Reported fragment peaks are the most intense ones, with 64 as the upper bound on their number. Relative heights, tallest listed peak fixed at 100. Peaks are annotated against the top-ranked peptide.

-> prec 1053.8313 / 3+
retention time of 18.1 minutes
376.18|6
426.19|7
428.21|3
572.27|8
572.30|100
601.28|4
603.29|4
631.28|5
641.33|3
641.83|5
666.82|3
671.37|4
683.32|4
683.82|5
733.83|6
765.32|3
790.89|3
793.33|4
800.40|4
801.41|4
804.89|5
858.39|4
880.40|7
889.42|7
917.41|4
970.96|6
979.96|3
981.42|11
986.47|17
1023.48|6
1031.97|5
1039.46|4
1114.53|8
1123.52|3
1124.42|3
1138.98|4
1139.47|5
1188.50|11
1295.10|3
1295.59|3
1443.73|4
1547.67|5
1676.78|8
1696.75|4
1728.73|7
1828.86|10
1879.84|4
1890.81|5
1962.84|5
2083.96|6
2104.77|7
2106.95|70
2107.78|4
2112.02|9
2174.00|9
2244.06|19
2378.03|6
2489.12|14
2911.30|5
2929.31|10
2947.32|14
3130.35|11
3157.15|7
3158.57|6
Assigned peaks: y3 +NDK = 376.18; y5 +PV = 572.30; y6 +V = 671.37; y7 +E = 800.40; y9 +AD = 986.47; y11 +GA = 1114.53; y12^2+ +S = 601.28; y16^2+ = 858.39; y27 = 2947.32; b12^2+ = 641.33; b17^2+ = 979.96; b18^2+ +S = 1023.48; b20 +GA = 2174.00; b23 +ADE = 2489.12; y27-H2O = 2929.31; b15-H2O = 1676.78; b16-H2O^2+ = 889.42; b17-H2O^2+ = 970.96; y7 iso1 = 801.41
Possible identities:
1. IVPVSGVEHAEYYYSTYSGAADEVPVNDK, 90%
Elemental formula: C142H207N33O49
Calculated mass: 3158.4720 Da
Mass error: +0.0 ppm
Intensity explained: 42%
Protein match: Carbamoyl phosphate synthase large chain (carB, B2UPH5)
Protein positions: 524-552
Protein's organism: Akkermansia muciniphila
Measured neutral mass: 3158.472 Da
Residues the ladder does not order: I1-V2, P3-Y12, Y14-Y17, G19-A20, A21-D22, P25-V26, N27-K29

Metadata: Taxon: Akkermansia muciniphila ATCC BAA-835. Conditions of this sample: strain: ATCC BAA-835; treatment: monoculture; medium: BHI base medium; material: cell pellet; time: 24 h. The protease used was trypsin. The mass spectrometer used for acquisition was timsTOF Pro.